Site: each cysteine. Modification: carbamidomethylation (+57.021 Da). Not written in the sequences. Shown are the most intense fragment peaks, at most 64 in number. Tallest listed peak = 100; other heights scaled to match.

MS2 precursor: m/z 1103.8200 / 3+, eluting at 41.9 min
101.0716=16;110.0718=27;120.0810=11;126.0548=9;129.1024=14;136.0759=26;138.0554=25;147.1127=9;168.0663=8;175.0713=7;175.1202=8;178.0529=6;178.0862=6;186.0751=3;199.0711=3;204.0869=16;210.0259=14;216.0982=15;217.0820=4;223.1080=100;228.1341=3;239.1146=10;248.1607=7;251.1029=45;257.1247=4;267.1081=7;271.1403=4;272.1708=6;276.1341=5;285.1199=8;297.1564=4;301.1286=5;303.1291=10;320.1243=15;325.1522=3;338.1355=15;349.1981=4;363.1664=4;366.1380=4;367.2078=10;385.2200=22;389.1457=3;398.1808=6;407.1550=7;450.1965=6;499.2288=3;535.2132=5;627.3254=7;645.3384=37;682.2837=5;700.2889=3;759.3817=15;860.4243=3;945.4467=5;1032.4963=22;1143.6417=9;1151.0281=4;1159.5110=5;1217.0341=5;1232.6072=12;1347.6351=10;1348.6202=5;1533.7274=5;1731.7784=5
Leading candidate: SYSSQFLDTYDAHNM[Oxidation]SVDTVSWNPYHTK - 90%
PTMs: oxidation on M15
Formula: C146H205N37O50S
Error: +0.8 ppm
Matched intensity: 75%
Bond coverage: 12 of 27
Protein match: Dynein axonemal intermediate chain 1 (DNAI1, Q9UI46)
Position in protein: 527-554
Species: Homo sapiens
Stretches of unproven order: S1-Y2, S4-F6, L7-M15, S16-V17, T19-V20, S21-W22, P24-Y25
Peak annotations: 223.1080 a2; 251.1029 b2; 645.3384 y5; 110.0718 imm(H); 136.0759 imm(Y); 385.2200 y3; 1032.4963 y8; 101.0716 imm(Q); 338.1355 b3; 759.3817 y6; 216.0982 int SQ; 320.1243 b3-H2O; 129.1024 y1-H2O; 1232.6072 y10; 120.0810 imm(F); 1347.6351 y11; 303.1291 int SSQ; 367.2078 y3-H2O; 239.1146 int HT; 147.1127 y1; 285.1199 int SSQ-H2O; 175.0713 int SS; 248.1607 y2; 627.3254 y5-H2O; 407.1550 b4-H2O; 450.1965 int SSQF; 398.1808 int WNP; 535.2132 b5-H2O; 301.1286 int WN; 276.1341 int QF; 1533.7274 y13; 682.2837 b6-H2O; 363.1664 int SQF; 217.0820 int DT; 199.0711 int DT-H2O; 499.2288 int PYHT; 700.2889 b6

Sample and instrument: The sample originates from Homo sapiens. Sample conditions: material: ejaculated spermatozoa. Protease: trypsin. Fragment ions were generated by HCD.